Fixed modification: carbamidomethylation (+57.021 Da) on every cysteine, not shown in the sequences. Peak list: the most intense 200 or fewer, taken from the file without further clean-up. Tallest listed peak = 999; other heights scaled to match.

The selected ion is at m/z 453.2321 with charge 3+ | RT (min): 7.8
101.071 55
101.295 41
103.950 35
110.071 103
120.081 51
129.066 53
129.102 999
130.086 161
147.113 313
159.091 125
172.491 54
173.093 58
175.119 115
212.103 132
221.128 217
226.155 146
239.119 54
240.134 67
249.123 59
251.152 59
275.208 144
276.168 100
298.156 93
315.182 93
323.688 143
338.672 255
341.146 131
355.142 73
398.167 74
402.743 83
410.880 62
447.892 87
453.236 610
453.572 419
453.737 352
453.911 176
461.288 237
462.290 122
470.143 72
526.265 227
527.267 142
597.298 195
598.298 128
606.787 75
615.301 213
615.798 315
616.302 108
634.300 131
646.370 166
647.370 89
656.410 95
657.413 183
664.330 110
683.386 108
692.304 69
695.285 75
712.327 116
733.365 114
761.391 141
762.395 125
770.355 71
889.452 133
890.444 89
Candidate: KPNEGADGQWKK, firm
PTMs: none; Calculated mass: 1356.6786 Da; Matched intensity: 64%; Bond coverage: 9 of 11; Protein's organism: Homo sapiens; Measured neutral mass: 1356.674 Da; Stretches of unproven order: N3-E4, G8-Q9
Identified fragments:
y1 147.11
y2 275.21
y3 461.29
y5 646.37
y5(2+) 323.69
y6 761.39
y8 889.45
y11(2+) 615.30
b2 226.16
b5 526.27
b6 597.30
b7 712.33
y1-H2O 129.10
y1-NH3 130.09
y11-NH3(2+) 606.79
precursor(3+) 453.24
internal PNE 341.15
internal PNEG 398.17
immonium Q 101.07
immonium W 159.09
precursor(3+) iso1 453.57
precursor(3+) iso2 453.91
y3 iso1 462.29
b5 iso1 527.27
b6 iso1 598.30
y11(2+) iso1 615.80
y11(2+) iso2 616.30
y5 iso1 647.37
y6 iso1 762.40

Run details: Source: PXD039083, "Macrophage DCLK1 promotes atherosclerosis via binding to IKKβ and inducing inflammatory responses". Taxonomy: Homo sapiens. Lysates of 293T cells transfected with Flag-DCLK1 were immunoprecipitated with anti-Flag antibody or control IgG on Protein A+G agarose; LC-MS/MS on Q Exactive Plus. Conditions of this sample: strain: HEK293T; material: cell lysate immunoprecipitate; genotype: Flag-DCLK1 overexpression; extract: co-immunoprecipitation. Peptides were generated by digestion with trypsin. The fragmentation method was HCD, and the measurements were made on Q Exactive Plus.